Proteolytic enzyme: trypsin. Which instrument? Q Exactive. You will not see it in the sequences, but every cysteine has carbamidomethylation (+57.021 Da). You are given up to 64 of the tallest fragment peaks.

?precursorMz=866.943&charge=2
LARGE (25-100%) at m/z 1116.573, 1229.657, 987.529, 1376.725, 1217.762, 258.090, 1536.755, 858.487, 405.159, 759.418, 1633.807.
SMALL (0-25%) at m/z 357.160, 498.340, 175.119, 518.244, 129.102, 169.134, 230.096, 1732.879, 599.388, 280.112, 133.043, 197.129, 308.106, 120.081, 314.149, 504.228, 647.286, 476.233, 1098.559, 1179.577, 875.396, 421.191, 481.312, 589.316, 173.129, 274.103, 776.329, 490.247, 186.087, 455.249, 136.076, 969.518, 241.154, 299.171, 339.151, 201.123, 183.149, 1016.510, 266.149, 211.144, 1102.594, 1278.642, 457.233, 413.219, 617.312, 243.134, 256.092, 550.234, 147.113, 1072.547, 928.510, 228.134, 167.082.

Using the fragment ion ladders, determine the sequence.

Precursor (2+) at m/z 866.943: neutral mass 1731.871 Da.

Beginning at water plus a proton (19.018), read the y ions from the C-terminus:
y1 175.119: +156.101 = R
y(n) 498.340: +323.221 = a stretch that the mass alone does not identify
y(n) 599.388: +101.048 = T
y(n) 759.418: +160.030 = C(+57.02)
y(n) 858.487: +99.069 = V
y(n) 987.529: +129.042 = E
y(n) 1116.573: +129.044 = E
y(n) 1229.657: +113.084 = L/I
y(n) 1376.725: +147.068 = F
y(n) 1536.755: +160.030 = C(+57.02)
y(n) 1633.807: +97.052 = P
MH+ - last y ion: 99.07 = V

b series, read from the N-terminus, beginning at a proton (1.007):
b2 197.129: +196.122 = maybe P + V; order not shown
b3 357.160: +160.031 = C(+57.02)
b4 504.228: +147.068 = F
b5 617.312: +113.084 = L/I
b7 875.396: +258.084 = possibly E + E

Putting the steps together: VPCFLEEVCT[gap 323.221]R. This is not a full sequence. L is written for L/I.

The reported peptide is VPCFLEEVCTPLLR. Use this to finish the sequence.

323.221 Da is PLL, whose residues add up to 323.221.
Its calculated mass is 1731.869 Da, and the precursor gives 1731.871.

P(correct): 99%
Assignments: [(1116.57, "y9"), (1229.66, "y10"), (987.53, "y8"), (1376.73, "y11"), (258.09, "int. PC"), (1536.76, "y12"), (858.49, "y7"), (405.16, "int. PCF"), (759.42, "y6"), (1633.81, "y13"), (357.16, "b3"), (498.34, "y4"), (175.12, "y1"), (518.24, "int. PCFL"), (169.13, "a2"), (230.10, "int. PC-CO"), (1732.88, "precursor"), (599.39, "y5"), (280.11, "int. CF-CO"), (133.04, "imm(C(cam))"), (197.13, "b2"), (308.11, "int. CF"), (120.08, "imm(F)"), (504.23, "b4"), (647.29, "int. PCFLE"), (476.23, "a4"), (1098.56, "y9-H2O"), (875.40, "b7"), (421.19, "int. CFL"), (481.31, "y4-NH3"), (589.32, "a5"), (776.33, "int. PCFLEE"), (969.52, "y8-H2O"), (339.15, "b3-H2O"), (183.15, "int. PL-CO"), (211.14, "int. PL"), (617.31, "b5"), (243.13, "int. LE"), (550.23, "int. CFLE")]